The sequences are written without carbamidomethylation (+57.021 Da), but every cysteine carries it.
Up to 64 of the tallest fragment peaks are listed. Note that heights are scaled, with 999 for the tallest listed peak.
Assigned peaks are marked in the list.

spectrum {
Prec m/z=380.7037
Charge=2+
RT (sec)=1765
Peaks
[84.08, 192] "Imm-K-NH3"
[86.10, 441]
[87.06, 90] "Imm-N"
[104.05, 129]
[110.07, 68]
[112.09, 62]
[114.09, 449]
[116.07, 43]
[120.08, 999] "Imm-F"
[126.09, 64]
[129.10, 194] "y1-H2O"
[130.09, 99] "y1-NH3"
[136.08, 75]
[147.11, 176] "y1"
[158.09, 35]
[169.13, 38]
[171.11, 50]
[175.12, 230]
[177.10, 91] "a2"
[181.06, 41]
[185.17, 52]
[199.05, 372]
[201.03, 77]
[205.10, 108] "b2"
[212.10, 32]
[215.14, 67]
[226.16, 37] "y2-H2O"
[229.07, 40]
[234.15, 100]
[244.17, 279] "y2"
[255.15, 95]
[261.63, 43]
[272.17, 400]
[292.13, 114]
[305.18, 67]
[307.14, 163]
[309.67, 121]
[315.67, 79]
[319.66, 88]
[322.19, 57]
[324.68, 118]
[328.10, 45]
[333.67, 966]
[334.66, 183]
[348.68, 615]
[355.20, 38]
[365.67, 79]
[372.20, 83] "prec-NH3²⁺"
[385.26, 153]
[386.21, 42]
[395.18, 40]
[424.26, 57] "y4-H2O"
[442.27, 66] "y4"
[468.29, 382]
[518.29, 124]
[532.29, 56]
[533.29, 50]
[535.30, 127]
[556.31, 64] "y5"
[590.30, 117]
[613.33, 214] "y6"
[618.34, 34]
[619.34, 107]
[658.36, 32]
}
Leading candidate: FGNPTPK
Assignment confidence: high, 98%
Modified residues: none; Chemical formula: C35H53N9O10; Mass error: +1.7 ppm; Explained intensity: 28%; Backbone bonds with an ion: 5 of 6; Neutral mass: 759.393 Da; Order taken from the database: P4-T5

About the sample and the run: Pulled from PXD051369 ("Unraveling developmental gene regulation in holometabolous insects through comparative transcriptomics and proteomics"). The origin of the sample is Bombyx mori. Proteolysis was carried out with trypsin. Instrument: Orbitrap Exploris 480 (fragmentation by HCD).